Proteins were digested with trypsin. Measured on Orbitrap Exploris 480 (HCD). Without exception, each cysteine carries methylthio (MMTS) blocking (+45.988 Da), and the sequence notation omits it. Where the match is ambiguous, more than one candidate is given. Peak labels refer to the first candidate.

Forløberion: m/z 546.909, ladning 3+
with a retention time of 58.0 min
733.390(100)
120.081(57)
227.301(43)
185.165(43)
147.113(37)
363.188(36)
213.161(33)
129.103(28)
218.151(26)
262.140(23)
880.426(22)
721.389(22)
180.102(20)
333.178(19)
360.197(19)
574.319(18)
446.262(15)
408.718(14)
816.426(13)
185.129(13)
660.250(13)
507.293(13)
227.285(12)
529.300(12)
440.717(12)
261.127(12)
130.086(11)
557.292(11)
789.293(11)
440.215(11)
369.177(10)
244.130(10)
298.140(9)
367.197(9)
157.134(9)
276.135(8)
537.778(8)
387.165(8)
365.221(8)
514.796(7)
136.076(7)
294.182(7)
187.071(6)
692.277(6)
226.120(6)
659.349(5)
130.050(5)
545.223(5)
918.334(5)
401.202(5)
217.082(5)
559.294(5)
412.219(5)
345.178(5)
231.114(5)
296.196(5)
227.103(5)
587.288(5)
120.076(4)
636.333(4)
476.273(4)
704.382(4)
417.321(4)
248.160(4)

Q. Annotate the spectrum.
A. {"120.081": "immonium F", "129.103": "y1-H2O", "130.086": "y1-NH3", "147.113": "y1", "218.151": "y2", "226.120": "b2-H2O", "227.103": "b2-NH3", "244.130": "b2", "333.178": "y3", "446.262": "y4", "545.223": "b5", "557.292": "y5-NH3", "574.319": "y5", "660.250": "b6", "721.389": "y6", "789.293": "b7", "918.334": "b8"}

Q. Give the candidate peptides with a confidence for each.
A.
1. N[+0.9840]KDGEDEEFQIDAK (0.98)

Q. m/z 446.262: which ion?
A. Ion: y4. m/z: 446.262. Corresponds to the last 4 residues (IDAK), charge 1+.